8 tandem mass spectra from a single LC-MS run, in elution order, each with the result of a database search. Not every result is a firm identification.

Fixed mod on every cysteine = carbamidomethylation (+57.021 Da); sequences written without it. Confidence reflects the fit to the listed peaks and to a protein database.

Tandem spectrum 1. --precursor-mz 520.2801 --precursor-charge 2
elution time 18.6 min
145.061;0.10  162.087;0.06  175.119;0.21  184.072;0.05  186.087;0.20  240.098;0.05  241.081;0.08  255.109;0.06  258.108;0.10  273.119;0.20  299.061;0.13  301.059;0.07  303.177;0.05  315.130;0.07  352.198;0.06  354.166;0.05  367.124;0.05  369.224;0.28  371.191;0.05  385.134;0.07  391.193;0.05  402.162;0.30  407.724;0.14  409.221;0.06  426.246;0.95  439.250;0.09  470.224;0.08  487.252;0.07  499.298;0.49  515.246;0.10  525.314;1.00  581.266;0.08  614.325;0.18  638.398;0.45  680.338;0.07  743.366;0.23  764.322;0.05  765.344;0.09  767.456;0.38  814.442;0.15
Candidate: SGQQ(deam)IVGPPR
Est. probability: 98%
Fragment annotation: 175.119 y1 +R | 369.224 y3 +PP | 426.246 y4 +G | 525.314 y5 +V | 638.398 y6 +I | 145.061 b2 +SG | 273.119 b3 +Q | 402.162 b4 +Q(deam) | 515.246 b5 +I | 352.198 y3-NH3 | 409.221 y4-NH3 | 255.109 b3-H2O | 385.134 b4-NH3 | 487.252 a5 | 186.087 internal GQ | 258.108 internal QQ(deam) | 315.130 internal GQQ(deam) | 371.191 internal QQ(deam)I

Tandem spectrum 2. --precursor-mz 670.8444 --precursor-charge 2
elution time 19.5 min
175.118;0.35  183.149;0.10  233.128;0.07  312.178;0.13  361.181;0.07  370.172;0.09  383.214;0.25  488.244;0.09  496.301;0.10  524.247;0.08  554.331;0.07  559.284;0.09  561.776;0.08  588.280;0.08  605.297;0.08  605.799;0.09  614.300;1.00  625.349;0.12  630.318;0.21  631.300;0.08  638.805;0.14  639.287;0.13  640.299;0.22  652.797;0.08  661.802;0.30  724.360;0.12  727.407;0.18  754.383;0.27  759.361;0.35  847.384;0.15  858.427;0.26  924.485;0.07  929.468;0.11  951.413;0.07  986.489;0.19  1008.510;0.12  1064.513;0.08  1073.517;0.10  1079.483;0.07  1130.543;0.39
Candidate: LPGSGAVQ(deam)AASPER
Est. probability: 99%
Fragment annotation: 175.118 y1 +R | 488.244 y4 +SPE | 559.284 y5 +A | 630.318 y6 +A | 759.361 y7 +Q(deam) | 858.427 y8 +V | 929.468 y9 +A | 986.489 y10 +G | 1073.517 y11 +S | 1130.543 y12 +G | 614.300 y13²⁺ +P | 605.297 y13-H2O²⁺ | 183.149 a2 | 370.172 internal PGSGA | 605.799 y13-H2O²⁺ isotope

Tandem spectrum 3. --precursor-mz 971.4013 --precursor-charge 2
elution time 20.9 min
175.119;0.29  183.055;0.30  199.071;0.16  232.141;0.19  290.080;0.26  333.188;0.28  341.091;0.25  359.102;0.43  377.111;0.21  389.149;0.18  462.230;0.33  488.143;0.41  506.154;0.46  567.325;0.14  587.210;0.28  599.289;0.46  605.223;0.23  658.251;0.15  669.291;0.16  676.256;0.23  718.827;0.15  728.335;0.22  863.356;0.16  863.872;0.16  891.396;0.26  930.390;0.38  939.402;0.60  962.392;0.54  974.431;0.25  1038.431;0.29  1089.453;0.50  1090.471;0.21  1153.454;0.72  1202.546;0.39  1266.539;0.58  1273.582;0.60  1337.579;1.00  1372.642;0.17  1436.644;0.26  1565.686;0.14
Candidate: ESCEVALDM(ox)YEHETGR
Est. probability: 99%
Fragment annotation: 175.119 y1 +R | 232.141 y2 +G | 333.188 y3 +T | 462.230 y4 +E | 599.289 y5 +H | 728.335 y6 +E | 891.396 y7 +Y | 1038.431 y8 +M(ox) | 1153.454 y9 +D | 1266.539 y10 +L | 1337.579 y11 +A | 669.291 y11²⁺ | 1436.644 y12 +V | 718.827 y12²⁺ | 1565.686 y13 +E | 863.356 y14²⁺ +C | 377.111 b3 +ESC | 506.154 b4 +E | 605.223 b5 +V | 676.256 b6 +A | 974.431 y8-CH4SO | 1089.453 y9-CH4SO | 1202.546 y10-CH4SO | 1273.582 y11-CH4SO | 1372.642 y12-CH4SO | 199.071 b2-H2O | 359.102 b3-H2O | 488.143 b4-H2O | 587.210 b5-H2O | 658.251 b6-H2O | 939.402 prec-CH4SO²⁺ | 962.392 prec-H2O²⁺ | 290.080 internal CE | 389.149 internal CEV

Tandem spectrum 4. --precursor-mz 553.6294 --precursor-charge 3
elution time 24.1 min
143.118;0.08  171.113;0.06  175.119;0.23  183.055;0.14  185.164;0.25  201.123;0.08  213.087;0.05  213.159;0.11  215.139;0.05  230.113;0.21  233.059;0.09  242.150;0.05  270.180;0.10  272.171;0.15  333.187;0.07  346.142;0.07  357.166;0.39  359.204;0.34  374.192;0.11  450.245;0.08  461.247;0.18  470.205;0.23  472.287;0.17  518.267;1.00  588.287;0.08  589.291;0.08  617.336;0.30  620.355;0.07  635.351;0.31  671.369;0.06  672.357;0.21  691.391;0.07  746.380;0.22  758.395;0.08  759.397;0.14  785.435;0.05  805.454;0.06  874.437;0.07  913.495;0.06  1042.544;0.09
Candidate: VIGLSSDLQQ(deam)VGGASAR
Est. probability: 98%
Fragment annotation: 175.119 y1 +R | 333.187 y3 +SA | 461.247 y5 +GA | 518.267 y6 +G | 617.336 y7 +V | 746.380 y8 +Q(deam) | 874.437 y9 +Q | 213.159 b2 +VI | 270.180 b3 +G | 672.357 b7 | 785.435 b8 +L | 913.495 b9 +Q | 1042.544 b10 +Q(deam) | 185.164 a2 | 143.118 internal IG-CO | 171.113 internal IG | 201.123 internal LS | 230.113 internal ASA | 242.150 internal LQ

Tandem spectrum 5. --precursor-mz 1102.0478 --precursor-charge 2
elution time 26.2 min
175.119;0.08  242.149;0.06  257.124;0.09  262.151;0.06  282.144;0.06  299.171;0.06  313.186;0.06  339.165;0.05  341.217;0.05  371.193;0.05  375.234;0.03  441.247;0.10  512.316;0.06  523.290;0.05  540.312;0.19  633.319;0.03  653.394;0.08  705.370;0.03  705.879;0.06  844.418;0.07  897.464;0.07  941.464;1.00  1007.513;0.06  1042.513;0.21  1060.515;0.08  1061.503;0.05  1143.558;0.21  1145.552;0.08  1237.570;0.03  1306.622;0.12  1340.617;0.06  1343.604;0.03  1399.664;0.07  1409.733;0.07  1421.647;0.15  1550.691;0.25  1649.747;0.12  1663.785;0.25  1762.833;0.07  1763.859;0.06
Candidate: ALQQVIQ(deam)DYTTPPNEELSR
Est. probability: 99%
Fragment annotation: 175.119 y1 +R | 262.151 y2 +S | 375.234 y3 +L | 633.319 y5 +EE | 844.418 y7 +PN | 941.464 y8 +P | 1042.513 y9 +T | 1143.558 y10 +T | 1306.622 y11 +Y | 1421.647 y12 +D | 1550.691 y13 +Q(deam) | 1663.785 y14 +I | 1762.833 y15 +V | 313.186 b3 +ALQ | 441.247 b4 +Q | 540.312 b5 +V | 653.394 b6 +I | 897.464 b8 +Q(deam)D | 523.290 b5-NH3 | 512.316 a5 | 242.149 internal LQ | 257.124 internal QQ | 341.217 internal QVI

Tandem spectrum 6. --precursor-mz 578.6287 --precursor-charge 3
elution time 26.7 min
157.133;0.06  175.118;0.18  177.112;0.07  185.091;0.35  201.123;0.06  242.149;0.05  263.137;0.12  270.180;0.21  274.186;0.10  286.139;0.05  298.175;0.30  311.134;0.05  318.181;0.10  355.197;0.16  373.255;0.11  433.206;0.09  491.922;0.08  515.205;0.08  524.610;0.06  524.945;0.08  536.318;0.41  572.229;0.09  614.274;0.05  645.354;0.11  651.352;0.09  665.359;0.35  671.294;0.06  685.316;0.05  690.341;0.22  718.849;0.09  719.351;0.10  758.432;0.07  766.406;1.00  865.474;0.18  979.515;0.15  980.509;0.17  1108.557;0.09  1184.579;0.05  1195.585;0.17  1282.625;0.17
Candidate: (carb)-AALGPSSQNVTEYVVR
Est. probability: 90%
Fragment annotation: 175.118 y1 +R | 274.186 y2 +V | 373.255 y3 +V | 536.318 y4 +Y | 665.359 y5 +E | 766.406 y6 +T | 865.474 y7 +V | 979.515 y8 +N | 185.091 internal PS | 201.123 internal VT | 242.149 internal ALG | 263.137 internal YV | 355.197 internal LGPS

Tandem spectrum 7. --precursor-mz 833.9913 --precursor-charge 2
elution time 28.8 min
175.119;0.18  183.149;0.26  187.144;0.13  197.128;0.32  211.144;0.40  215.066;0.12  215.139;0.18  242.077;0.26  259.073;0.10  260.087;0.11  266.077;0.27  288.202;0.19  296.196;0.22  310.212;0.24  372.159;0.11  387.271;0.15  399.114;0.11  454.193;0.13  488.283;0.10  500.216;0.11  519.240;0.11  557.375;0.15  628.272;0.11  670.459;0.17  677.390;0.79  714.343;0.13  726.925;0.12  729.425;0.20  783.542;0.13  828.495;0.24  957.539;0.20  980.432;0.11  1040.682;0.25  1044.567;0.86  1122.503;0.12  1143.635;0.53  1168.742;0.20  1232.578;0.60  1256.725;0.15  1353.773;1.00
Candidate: ITVPLVSEVQIAQ(deam)LR
Est. probability: 98%
Fragment annotation: 175.119 y1 +R | 288.202 y2 +L | 488.283 y4 +AQ(deam) | 729.425 y6 +QI | 828.495 y7 +V | 957.539 y8 +E | 1044.567 y9 +S | 1143.635 y10 +V | 1256.725 y11 +L | 1353.773 y12 +P | 677.390 y12²⁺ | 726.925 y13²⁺ +V | 215.139 b2 +IT | 197.128 b2-H2O | 296.196 b3-H2O | 187.144 a2 | 183.149 internal PL-CO | 211.144 internal PL | 310.212 internal VPL

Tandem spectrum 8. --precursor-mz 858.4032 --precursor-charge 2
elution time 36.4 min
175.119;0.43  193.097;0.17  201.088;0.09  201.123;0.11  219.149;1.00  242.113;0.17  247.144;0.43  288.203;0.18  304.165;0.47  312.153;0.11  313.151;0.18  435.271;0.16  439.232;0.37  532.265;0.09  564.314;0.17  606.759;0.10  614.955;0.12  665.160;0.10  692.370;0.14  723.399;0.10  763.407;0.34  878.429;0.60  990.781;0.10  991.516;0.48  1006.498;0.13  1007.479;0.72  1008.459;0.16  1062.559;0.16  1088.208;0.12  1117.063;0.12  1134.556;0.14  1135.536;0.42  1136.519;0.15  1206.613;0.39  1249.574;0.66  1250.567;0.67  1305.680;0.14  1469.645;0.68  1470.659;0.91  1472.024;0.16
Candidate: FVGYNQQ(deam)DAQEFLR
Est. probability: 55%
Lower-ranked matches: FVGYNQ(deam)QDAQEFLR, 25%; FVGYN(deam)QQDAQEFLR, 20%
Fragment annotation (first sequence): 175.119 y1 +R | 288.203 y2 +L | 435.271 y3 +F | 564.314 y4 +E | 692.370 y5 +Q | 763.407 y6 +A | 878.429 y7 +D | 1007.479 y8 +Q(deam) | 1135.536 y9 +Q | 1249.574 y10 +N | 247.144 b2 +FV | 304.165 b3 +G | 219.149 a2 | 1250.567 y10 isotope

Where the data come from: Species sampled: Homo sapiens. A COFRADIC protocol is applied to enrich ubiquitinated peptides from a native human Jurkat cell lysate and map endogenous ubiquitination sites without tagged ubiquitin or remnant antibodies. A single lysate was processed and its COFRADIC fractions were analysed separately by LC-MS/MS. Recorded for this sample: run type: fraction series; strain: Jurkat; material: cell lysate; extract: ubiquitinated peptides (COFRADIC enrichment); method: Q Exactive. Digest: trypsin. Method used for fragmentation: HCD.